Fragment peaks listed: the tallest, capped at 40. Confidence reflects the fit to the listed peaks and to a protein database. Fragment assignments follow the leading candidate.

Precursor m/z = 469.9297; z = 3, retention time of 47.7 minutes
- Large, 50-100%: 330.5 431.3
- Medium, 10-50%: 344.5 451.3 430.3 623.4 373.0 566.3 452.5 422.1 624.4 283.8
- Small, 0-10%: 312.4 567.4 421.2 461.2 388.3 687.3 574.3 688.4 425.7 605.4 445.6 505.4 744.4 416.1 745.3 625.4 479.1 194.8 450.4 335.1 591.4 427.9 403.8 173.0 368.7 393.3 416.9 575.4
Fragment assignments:
  451.3 y1 +K(+304.21)
  566.3 y2 +D
  283.8 y2^2
  623.4 y3 +G
  312.4 y3^2
  505.4 b2 +(+304.21)-SL
  422.1 b5^2 +S(+79.97)LG
  605.4 y3-H2O
  574.3 b3-H3PO4
  344.5 b4-H3PO4^2
  744.4 b5-H3PO4
  373.0 b5-H3PO4^2
  430.3 b6-H3PO4^2
  567.4 y2 M+1
  575.4 b3-H3PO4 M+1
  624.4 y3 M+1
Proposed peptide: (+304.21)-SLS(+79.97)LGDK(+304.21)
Estimated confidence: probable
Runners-up: (+304.21)-S(+79.97)LSLGDK(+304.21), outside chance
Modifications: a TMTpro tag on the N-terminus, phosphorylation on S3 and a TMTpro tag on K7
Theoretical neutral mass: 1406.7667 Da
Precursor error: +0.4 ppm
Intensity explained: 56%
From protein: Synergin gamma (Synrg, Q5SV85)
Protein's organism: Mus musculus

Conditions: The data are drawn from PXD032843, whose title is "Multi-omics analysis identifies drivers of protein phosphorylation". Organism: Mus musculus. Sample conditions: strain: Collaborative Cross strains (mixed in multiplex); material: kidney; treatment: fasted 6 hours; extract: Fe-NTA phosphopeptide enrichment; multiplexed samples: male and female mice of 58 Collaborative Cross strains plus pooled reference. The proteins had been digested by trypsin. Fragmentation = CID. Fragment m/z values are accurate only to about 0.5.